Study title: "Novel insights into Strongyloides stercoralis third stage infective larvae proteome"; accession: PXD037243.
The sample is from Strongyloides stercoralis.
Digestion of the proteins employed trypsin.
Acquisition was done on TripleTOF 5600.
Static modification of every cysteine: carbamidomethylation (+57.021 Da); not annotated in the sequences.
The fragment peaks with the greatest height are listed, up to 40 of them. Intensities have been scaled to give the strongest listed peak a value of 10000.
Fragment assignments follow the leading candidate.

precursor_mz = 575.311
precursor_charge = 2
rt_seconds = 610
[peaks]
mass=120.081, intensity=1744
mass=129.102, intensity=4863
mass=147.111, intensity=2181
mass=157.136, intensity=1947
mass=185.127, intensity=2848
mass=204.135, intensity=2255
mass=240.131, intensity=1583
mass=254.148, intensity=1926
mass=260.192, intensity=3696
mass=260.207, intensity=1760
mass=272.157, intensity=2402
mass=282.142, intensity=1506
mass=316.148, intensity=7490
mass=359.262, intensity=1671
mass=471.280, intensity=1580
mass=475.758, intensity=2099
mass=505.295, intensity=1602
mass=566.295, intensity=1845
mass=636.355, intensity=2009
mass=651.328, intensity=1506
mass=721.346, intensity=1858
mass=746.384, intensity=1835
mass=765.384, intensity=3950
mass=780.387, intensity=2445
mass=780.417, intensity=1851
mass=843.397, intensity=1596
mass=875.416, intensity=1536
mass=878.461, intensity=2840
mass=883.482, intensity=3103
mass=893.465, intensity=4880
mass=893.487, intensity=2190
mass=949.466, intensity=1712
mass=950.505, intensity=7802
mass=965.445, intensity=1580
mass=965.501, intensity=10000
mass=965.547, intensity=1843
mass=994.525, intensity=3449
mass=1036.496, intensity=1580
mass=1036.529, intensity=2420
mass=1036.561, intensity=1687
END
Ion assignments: 147.111 y1 | 505.295 y5 | 765.384 y7 | 878.461 y8 | 965.501 y9 | 1036.529 y10 | 185.127 b2 | 272.157 b3 | 746.384 b7 | 129.102 y1-H2O | 254.148 b3-H2O | 157.136 a2 | 566.295 parent-H2O^2
Top candidate: IASIEMTSVAK 99%
Chemical formula: C49H88N12O17S | Explained intensity: 37% | Bond coverage: 7 of 10 | Protein: transketolase (A0A0K0E7T0) | Location: 17-27 | Species: Strongyloides stercoralis | Precursor neutral mass: 1148.607 Da